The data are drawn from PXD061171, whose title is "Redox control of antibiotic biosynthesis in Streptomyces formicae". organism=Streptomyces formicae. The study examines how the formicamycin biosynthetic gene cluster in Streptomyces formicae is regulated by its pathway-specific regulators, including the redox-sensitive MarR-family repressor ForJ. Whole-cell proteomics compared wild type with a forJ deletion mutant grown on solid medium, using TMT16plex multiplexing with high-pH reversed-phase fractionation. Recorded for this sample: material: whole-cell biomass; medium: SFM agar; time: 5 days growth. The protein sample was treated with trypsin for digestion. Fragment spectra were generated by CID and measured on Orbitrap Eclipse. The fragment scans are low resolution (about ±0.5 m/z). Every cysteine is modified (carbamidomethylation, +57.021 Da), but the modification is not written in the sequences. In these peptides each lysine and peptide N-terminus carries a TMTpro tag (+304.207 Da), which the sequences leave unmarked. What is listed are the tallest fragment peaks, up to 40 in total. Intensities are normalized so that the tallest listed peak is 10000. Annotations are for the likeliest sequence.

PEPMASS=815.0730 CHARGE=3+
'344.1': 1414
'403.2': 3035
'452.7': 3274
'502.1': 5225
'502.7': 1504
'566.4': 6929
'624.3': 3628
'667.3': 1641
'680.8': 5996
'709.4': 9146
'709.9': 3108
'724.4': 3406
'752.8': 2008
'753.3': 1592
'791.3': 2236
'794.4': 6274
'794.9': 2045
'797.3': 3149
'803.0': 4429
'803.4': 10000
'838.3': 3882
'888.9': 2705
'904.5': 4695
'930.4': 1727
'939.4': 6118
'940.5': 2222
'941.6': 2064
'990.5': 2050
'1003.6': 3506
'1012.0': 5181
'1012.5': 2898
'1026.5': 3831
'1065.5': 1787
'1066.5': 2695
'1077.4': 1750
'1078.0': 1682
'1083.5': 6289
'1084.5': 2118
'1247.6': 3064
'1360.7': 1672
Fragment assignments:
  403.2 y3
  566.4 y4
  667.3 y5
  724.4 y6
  838.3 y7
  939.4 y8
  1026.5 y9
  1083.5 y10
  1012.5 y18++
  791.3 b4
  904.5 b5
  1003.6 b6
  1247.6 b8
  1360.7 b9
  680.8 b9++
  709.4 b10++
  752.8 b11++
  803.4 b12++
  888.9 b14++
  1077.4 b17++
  1066.5 y10-NH3
  794.4 b12-H2O++
  930.4 b15-H2O++
  940.5 y8 isotope
  1084.5 y10 isotope
Possible sequences:
1. DGQWIVEDLGSTNGTYLDR - secure, 99%
PTMs: only the fixed ones; Chemical formula: C100[13C]7H164N26[15N]2O37; Share of listed intensity explained: 70%; Bond coverage: 14 of 18; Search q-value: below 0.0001